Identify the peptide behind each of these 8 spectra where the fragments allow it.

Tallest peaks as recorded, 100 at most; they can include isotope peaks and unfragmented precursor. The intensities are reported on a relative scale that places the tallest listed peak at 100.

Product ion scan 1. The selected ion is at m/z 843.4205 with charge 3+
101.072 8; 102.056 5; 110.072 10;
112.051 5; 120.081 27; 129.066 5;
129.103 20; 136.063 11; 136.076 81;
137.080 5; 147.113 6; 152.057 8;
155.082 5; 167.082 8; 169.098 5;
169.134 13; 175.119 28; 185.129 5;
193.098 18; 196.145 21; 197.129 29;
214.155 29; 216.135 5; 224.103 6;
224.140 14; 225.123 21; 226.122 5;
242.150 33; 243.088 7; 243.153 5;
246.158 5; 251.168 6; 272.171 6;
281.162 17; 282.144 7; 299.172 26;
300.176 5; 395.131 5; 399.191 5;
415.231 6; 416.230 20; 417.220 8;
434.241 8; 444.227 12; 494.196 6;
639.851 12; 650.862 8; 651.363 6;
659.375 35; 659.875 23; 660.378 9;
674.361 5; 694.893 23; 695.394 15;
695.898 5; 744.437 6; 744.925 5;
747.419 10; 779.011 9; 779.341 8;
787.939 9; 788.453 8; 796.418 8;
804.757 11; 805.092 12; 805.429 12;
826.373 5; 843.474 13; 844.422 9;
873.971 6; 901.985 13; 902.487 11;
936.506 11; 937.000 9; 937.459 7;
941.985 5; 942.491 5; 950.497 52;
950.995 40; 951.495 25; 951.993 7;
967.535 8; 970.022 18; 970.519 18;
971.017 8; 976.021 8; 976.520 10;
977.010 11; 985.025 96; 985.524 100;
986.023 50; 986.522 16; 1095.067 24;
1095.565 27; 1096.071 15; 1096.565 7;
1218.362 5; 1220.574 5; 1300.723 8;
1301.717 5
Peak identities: 175.119 y1+, 967.535 y8+, 659.375 y11++, 694.893 y12++, 787.939 y14++, 901.985 y17++, 242.150 b2+, 299.172 b3+, 1300.723 y11-NH3+, 650.862 y11-NH3++, 936.506 y18-H3PO4++, 985.025 y19-H3PO4++, 1095.067 y21-H3PO4++, 224.140 b2-H2O+, 225.123 b2-NH3+, 281.162 b3-H2O+, 282.144 b3-NH3+, 444.227 b4-H2O+, 101.072 a1+, 214.155 a2+, 169.098 internal-AP, 226.122 internal-QP, 136.076 Y immonium, 137.080 Y immonium M+1, 243.153 b2+ M+1, 300.176 b3+ M+1, 651.363 y11-NH3++ M+1, 659.875 y11++ M+1, 660.378 y11++ M+2, 695.394 y12++ M+1, 695.898 y12++ M+2, 788.453 y14++ M+1, 902.487 y17++ M+1, 937.000 y18-H3PO4++ M+1, 985.524 y19-H3PO4++ M+1, 986.023 y19-H3PO4++ M+2, 986.522 y19-H3PO4++ M+3, 1095.565 y21-H3PO4++ M+1, 1096.071 y21-H3PO4++ M+2, 1096.565 y21-H3PO4++ M+3, 1301.717 y11-NH3+ M+1
Interpretation: QLGYPS(ph)GGNSVAPPRPTQPLQQR
Estimated confidence: 0.99

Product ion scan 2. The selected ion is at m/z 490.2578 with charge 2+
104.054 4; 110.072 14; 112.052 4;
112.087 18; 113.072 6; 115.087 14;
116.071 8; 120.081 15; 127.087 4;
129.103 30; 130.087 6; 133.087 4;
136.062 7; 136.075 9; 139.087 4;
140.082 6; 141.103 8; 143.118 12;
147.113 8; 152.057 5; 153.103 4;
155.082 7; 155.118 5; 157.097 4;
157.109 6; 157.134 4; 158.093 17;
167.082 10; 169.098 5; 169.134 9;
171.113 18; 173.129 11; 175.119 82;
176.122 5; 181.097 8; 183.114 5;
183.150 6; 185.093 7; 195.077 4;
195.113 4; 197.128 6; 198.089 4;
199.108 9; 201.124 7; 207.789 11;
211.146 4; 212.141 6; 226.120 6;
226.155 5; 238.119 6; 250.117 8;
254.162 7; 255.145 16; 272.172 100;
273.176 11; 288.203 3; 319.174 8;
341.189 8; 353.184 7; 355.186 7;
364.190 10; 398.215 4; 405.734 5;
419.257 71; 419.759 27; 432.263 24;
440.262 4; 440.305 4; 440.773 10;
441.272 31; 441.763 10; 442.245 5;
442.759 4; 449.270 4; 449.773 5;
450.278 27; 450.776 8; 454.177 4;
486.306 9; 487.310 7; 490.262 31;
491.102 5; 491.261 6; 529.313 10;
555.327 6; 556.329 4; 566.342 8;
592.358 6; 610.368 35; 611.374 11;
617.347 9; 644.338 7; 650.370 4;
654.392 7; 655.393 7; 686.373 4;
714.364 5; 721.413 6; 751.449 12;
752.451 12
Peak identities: nothing assigned
Interpretation: not identified

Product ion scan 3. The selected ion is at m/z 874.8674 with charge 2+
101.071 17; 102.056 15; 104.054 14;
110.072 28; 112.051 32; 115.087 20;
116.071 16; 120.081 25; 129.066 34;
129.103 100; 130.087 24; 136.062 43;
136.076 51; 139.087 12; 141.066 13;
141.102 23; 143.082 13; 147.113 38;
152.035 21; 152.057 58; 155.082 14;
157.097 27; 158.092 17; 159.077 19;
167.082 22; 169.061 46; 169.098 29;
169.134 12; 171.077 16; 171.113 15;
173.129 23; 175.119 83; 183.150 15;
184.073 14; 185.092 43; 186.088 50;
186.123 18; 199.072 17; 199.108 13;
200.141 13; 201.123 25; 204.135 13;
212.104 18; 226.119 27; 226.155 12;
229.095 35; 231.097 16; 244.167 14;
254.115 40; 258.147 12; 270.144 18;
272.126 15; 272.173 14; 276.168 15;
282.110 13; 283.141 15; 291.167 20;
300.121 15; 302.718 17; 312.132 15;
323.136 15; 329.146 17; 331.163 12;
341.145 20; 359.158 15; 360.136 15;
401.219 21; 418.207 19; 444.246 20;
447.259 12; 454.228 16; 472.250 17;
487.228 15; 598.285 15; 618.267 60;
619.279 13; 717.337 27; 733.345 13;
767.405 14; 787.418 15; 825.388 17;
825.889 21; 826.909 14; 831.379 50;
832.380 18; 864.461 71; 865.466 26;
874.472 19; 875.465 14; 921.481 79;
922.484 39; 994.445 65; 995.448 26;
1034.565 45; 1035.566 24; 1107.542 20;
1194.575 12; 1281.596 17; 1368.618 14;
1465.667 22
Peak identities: 175.119 y1+, 418.207 y3+, 186.088 b2+, 283.141 b3+, 487.228 y4-H3PO4+, 618.267 y5-H3PO4+, 717.337 y6-H3PO4+, 831.379 y7-H3PO4+, 994.445 y8-H3PO4+, 1107.542 y9-H3PO4+, 1194.575 y10-H3PO4+, 1281.596 y11-H3PO4+, 1368.618 y12-H3PO4+, 1465.667 y13-H3PO4+, 733.345 y13-H3PO4++, 169.061 b2-NH3+, 158.092 a2+, 825.889 prec-H3PO4++, 254.115 internal-PSS-H2O, 272.126 internal-PSS, 359.158 internal-PSSS, 101.071 Q immonium, 102.056 E immonium, 104.054 M immonium, 136.076 Y immonium, 619.279 y5-H3PO4+ M+1, 832.380 y7-H3PO4+ M+1, 995.448 y8-H3PO4+ M+1
Interpretation: GQPSSSLYNVMS(ph)NER
Estimated confidence: 0.99

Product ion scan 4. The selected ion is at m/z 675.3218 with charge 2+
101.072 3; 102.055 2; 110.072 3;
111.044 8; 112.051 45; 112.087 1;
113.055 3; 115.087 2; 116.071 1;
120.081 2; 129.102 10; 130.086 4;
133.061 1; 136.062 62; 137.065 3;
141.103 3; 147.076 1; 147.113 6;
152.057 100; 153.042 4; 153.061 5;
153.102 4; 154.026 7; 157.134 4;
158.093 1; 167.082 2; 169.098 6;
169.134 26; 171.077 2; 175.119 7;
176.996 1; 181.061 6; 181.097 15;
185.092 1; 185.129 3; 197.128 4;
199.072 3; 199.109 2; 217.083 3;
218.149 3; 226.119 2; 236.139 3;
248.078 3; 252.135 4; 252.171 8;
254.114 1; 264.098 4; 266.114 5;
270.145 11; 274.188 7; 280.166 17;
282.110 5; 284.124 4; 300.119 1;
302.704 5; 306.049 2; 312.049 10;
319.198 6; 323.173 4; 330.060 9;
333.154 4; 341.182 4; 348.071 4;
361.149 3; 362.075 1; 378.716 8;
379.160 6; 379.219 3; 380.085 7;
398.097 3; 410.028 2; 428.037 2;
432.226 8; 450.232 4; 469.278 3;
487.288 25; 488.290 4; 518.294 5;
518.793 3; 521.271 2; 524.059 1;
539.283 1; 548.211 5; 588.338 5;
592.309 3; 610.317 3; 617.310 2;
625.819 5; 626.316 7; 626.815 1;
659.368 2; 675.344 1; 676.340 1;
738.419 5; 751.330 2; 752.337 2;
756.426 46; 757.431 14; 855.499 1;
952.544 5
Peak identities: 147.113 y1+, 218.149 y2+, 319.198 y3+, 487.288 y5+, 588.338 y6+, 659.368 y7+, 756.426 y8+, 378.716 y8++, 855.499 y9+, 952.544 y10+, 217.083 b2+, 398.097 b3+, 129.102 y1-H2O+, 130.086 y1-NH3+, 469.278 y5-H2O+, 738.419 y8-H2O+, 518.294 y11-H3PO4++, 199.072 b2-H2O+, 300.119 b3-H3PO4+, 380.085 b3-H2O+, 102.055 a1+, 252.135 internal-PAT-H2O, 270.145 internal-PAT, 341.182 internal-ATPA, 539.283 internal-PATPAT, 379.219 y8++ M+1, 488.290 y5+ M+1, 518.793 y11-H3PO4++ M+1, 757.431 y8+ M+1
Interpretation: EST(ph)PVPATPATAK
Estimated confidence: 0.98

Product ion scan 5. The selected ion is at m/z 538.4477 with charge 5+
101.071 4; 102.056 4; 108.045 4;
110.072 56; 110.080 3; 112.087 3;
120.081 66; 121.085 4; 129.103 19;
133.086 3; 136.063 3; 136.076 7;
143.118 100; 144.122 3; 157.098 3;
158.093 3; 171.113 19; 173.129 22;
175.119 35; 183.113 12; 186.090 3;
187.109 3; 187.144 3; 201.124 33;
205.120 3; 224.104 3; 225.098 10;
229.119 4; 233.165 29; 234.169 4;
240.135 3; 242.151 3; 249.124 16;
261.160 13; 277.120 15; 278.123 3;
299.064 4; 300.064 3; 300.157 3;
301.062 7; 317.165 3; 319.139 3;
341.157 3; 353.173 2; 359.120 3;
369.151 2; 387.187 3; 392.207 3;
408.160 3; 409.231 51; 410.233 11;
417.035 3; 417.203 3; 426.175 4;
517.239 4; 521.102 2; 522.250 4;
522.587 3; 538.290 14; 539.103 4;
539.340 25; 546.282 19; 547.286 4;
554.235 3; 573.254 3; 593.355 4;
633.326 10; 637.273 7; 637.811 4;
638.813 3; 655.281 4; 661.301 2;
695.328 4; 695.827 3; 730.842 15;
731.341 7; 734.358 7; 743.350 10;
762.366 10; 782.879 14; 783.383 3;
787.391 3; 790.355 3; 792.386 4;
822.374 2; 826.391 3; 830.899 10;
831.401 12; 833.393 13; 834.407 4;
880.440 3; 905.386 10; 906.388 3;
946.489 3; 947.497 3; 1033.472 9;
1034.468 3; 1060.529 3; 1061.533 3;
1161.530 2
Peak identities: nothing assigned
Interpretation: none found

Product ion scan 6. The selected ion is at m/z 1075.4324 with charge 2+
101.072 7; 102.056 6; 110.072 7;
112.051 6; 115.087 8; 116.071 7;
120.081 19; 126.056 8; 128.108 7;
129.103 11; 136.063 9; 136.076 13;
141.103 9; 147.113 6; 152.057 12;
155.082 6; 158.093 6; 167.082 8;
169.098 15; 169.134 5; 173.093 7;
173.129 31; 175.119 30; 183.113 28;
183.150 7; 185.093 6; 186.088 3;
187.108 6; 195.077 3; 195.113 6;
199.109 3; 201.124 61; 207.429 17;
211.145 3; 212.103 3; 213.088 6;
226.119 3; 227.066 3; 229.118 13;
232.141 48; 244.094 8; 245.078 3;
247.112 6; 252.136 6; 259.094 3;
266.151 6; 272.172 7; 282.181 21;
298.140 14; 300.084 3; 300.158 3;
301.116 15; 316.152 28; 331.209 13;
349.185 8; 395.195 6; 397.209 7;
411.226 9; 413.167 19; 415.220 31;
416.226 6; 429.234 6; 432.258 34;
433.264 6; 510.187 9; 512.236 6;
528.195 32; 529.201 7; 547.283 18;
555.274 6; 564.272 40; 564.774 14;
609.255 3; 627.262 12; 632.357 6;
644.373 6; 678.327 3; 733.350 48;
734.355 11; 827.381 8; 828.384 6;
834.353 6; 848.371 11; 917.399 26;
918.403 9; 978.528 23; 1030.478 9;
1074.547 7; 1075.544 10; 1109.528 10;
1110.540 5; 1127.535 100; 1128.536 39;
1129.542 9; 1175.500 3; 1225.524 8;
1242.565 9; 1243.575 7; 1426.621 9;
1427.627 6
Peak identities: 175.119 y1+, 232.141 y2+, 331.209 y3+, 432.258 y4+, 547.283 y5+, 733.350 y7+, 848.371 y8+, 1225.524 y11+, 201.124 b2+, 415.220 b4+, 158.093 y1-NH3+, 917.399 y9-H3PO4+, 1030.478 y10-H3PO4+, 1127.535 y11-H3PO4+, 564.272 y11-H3PO4++, 1242.565 y12-H3PO4+, 183.113 b2-H2O+, 282.181 b3-H2O+, 397.209 b4-H2O+, 827.381 b8-H3PO4+, 173.129 a2+, 183.150 internal-PI-CO, 185.093 internal-DP-CO, 211.145 internal-PI, 213.088 internal-DP, 227.066 internal-ED-H2O, 229.118 internal-DI, 245.078 internal-ED, 298.140 internal-TVD-H2O, 316.152 internal-TVD, 429.234 internal-TVDI, 102.056 E immonium, 416.226 b4+ M+1, 433.264 y4+ M+1, 564.774 y11-H3PO4++ M+1, 734.355 y7+ M+1, 828.384 b8-H3PO4+ M+1, 918.403 y9-H3PO4+ M+1, 1128.536 y11-H3PO4+ M+1, 1129.542 y11-H3PO4+ M+2, 1243.575 y12-H3PO4+ M+1
Interpretation: VTVDIS(ph)DDPIS(ph)DGEDTVGR
Estimated confidence: 0.99

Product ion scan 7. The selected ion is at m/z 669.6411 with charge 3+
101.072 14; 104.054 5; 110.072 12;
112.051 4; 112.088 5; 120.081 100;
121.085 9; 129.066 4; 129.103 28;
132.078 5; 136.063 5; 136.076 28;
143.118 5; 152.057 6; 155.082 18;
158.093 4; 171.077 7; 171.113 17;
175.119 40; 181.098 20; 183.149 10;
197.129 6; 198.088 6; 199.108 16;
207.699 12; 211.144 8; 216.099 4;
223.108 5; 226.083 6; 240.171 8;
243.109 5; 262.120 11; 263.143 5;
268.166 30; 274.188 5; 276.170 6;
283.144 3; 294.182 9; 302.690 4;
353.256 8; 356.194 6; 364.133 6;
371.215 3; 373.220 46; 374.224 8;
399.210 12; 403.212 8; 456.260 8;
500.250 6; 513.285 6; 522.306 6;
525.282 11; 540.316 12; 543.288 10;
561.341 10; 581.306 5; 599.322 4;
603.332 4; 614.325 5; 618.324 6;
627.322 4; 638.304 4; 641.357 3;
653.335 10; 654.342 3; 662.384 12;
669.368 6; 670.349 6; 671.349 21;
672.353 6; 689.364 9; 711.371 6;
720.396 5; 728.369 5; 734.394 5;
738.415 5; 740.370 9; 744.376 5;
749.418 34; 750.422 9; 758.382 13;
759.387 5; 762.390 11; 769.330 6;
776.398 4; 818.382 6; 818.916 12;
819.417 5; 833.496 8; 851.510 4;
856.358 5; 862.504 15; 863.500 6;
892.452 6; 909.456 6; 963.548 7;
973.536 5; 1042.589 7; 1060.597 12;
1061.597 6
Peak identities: 175.119 y1+, 276.170 y2+, 373.220 y3+, 769.330 y7+, 856.358 y8+, 211.144 b2+, 268.166 b3+, 599.322 b6+, 762.390 b7+, 909.456 b8+, 158.093 y1-NH3+, 356.194 y3-NH3+, 456.260 y4-H3PO4+, 543.288 y5-H3PO4+, 614.325 y6-H3PO4+, 671.349 y7-H3PO4+, 758.382 y8-H3PO4+, 581.306 b6-H2O+, 744.376 b7-H2O+, 183.149 a2+, 240.171 a3+, 734.394 a7+, 129.066 internal-GA, 143.118 internal-GI-CO, 155.082 internal-PG, 171.113 internal-GI, 181.098 internal-PT-H2O, 198.088 internal-QS-H2O, 199.108 internal-PT, 216.099 internal-QS, 243.109 internal-NQ, 262.120 internal-FN, 399.210 internal-PGIM, 101.072 Q immonium, 104.054 M immonium, 112.088 R-NH3 immonium, 120.081 F immonium, 136.076 Y immonium, 121.085 F immonium M+1, 374.224 y3+ M+1, 672.353 y7-H3PO4+ M+1, 759.387 y8-H3PO4+ M+1
Interpretation: LPGIMSYFNQSGAST(ph)PTR
Estimated confidence: 0.80
Next best: LPGIMSYFNQSGAS(ph)TPTR, 0.15
These differ only in where the modification sits.

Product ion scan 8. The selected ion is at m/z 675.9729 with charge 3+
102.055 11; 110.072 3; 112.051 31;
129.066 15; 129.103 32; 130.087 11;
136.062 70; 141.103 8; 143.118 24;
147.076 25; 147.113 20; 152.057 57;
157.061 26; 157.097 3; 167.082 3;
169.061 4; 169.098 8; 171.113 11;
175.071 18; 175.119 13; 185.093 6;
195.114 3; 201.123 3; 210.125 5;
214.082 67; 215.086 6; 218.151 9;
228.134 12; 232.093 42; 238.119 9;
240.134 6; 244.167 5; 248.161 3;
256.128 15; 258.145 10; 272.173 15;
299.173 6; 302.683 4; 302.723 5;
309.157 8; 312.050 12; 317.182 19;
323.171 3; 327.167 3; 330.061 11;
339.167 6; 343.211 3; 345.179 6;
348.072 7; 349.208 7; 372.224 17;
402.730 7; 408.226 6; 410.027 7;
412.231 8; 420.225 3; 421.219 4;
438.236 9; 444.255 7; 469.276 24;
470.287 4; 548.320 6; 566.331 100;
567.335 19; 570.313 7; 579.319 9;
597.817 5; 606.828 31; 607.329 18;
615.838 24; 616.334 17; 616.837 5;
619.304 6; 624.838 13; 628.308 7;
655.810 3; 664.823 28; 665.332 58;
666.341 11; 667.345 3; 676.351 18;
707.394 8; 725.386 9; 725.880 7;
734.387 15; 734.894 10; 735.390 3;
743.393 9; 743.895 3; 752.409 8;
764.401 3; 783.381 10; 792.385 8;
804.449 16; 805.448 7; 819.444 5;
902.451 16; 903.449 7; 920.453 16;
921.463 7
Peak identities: 147.113 y1+, 218.151 y2+, 372.224 y4+, 469.276 y5+, 566.331 y6+, 664.823 y13++, 175.071 b2+, 232.093 b3+, 345.179 b4+, 129.103 y1-H2O+, 130.087 y1-NH3+, 201.123 y2-NH3+, 258.145 y3-NH3+, 819.444 y9-H3PO4+, 615.838 y13-H3PO4++, 655.810 y13-H2O++, 792.385 y16-H3PO4++, 157.061 b2-H2O+, 214.082 b3-H2O+, 327.167 b4-H2O+, 147.076 a2+, 317.182 a4+, 238.119 internal-PAS-H2O, 256.128 internal-PAS, 323.171 internal-PPGA, 412.231 internal-PASR, 420.225 internal-PPPGA, 215.086 b3-H2O+ M+1, 470.287 y5+ M+1, 567.335 y6+ M+1, 616.334 y13-H3PO4++ M+1, 616.837 y13-H3PO4++ M+2
Interpretation: SSGLSS(ph)VPASRPSS(ph)PPPGAK
Estimated confidence: 0.55
Next best: SSGLSS(ph)VPASRPS(ph)SPPPGAK, 0.20; SSGLS(ph)SVPASRPSS(ph)PPPGAK, 0.10
These differ only in where the modification sits.

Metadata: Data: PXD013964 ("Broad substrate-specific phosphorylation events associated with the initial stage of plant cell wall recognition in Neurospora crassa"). Sample source (organism): Neurospora crassa. What were the spectra measured on? Q Exactive.